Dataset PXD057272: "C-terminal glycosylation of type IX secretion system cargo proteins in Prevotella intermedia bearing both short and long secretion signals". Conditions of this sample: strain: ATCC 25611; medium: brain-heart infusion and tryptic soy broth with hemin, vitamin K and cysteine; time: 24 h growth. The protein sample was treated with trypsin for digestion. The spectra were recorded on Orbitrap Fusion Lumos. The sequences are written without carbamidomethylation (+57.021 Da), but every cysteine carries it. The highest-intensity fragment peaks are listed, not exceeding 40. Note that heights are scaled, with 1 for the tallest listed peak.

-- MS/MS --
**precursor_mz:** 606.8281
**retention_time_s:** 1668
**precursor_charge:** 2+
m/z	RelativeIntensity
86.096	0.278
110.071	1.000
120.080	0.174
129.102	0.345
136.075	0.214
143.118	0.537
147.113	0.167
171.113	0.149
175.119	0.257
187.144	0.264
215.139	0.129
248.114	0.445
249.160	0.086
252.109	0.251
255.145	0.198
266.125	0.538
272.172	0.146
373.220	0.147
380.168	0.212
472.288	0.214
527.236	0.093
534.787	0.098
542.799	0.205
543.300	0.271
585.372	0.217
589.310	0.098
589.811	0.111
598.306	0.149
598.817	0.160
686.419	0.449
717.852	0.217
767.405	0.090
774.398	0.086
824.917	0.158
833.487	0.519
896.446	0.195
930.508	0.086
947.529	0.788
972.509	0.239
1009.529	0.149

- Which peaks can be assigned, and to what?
  * 175.119 = y1 +R
* 272.172 = y2 +P
* 373.220 = y3 +T
* 472.288 = y4 +V
* 585.372 = y5 +I
* 686.419 = y6 +T
* 833.487 = y7 +F
* 947.529 = y8 +N
* 542.799 = y9++ +H
* 266.125 = b3 +GAH
* 380.168 = b4 +N
* 527.236 = b5 +F
* 255.145 = y2-NH3
* 930.508 = y8-NH3
* 248.114 = b3-H2O
* 187.144 = int TI-CO
* 215.139 = int TI
* 252.109 = int HN
* 86.096 = imm. L/I
* 110.071 = imm. H
* 120.080 = imm. F
* 543.300 = y9++ isotope

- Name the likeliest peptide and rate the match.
    GAHNFTIVTPR (prob. 0.99)

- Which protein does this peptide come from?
  Major outer membrane protein OmpA (PI172_1321, A0AAD1F7C5), residues 248 to 258; number of other genes with the same peptide: 10.

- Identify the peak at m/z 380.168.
  Peak at m/z 380.168, assigned b4: the first 4 residues (GAHN), charge 1+.

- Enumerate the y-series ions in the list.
  y1, y2, y3, y4, y5, y6, y7, y8 and y9.

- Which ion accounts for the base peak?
  The ion imm. H gives the peak at m/z 110.071; it corresponds to the immonium ion of histidine.